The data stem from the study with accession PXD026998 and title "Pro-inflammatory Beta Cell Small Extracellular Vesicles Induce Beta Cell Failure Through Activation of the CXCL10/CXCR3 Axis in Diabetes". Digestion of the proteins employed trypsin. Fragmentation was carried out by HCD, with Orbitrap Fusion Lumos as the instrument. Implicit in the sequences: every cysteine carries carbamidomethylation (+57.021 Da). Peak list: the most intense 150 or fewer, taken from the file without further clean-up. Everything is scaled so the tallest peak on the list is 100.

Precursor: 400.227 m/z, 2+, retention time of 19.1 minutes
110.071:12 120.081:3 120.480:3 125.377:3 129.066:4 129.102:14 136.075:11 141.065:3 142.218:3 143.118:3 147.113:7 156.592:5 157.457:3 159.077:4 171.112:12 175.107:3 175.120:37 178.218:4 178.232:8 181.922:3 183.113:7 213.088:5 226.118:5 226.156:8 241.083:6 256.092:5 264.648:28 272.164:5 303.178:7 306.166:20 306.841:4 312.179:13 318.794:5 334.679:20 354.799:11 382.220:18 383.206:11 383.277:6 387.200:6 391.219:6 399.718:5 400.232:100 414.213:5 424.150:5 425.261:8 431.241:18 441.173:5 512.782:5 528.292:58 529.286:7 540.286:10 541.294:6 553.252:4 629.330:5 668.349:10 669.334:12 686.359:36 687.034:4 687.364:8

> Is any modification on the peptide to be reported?
Modifications to report: none.

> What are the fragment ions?
ion	m/z
y_1	175.12
y_2	303.18
y_3	431.24
y_4	528.29
y_4²⁺	264.65
y_5	629.33
y_6	686.36
b_2	171.11
b_3	272.16
y_3-NH3	414.21
y_5-H2O²⁺	306.17
y_6-H2O	668.35
y_6-NH3	669.33
y_6-H2O²⁺	334.68
a_2	143.12
p-H2O²⁺	391.22
int GT-H2O	141.07
int GT	159.08
int PQ	226.12
y_6 iso1	687.36

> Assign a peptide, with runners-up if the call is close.
LGTPQQR
Assignment confidence: 0.99
Next best: none

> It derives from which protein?
Galactocerebrosidase (Galc, P54818), residues 430 to 436.

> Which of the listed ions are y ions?
y1, y2, y3, y4, y5 and y6.

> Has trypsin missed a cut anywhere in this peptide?
Zero.

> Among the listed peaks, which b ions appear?
b2 and b3.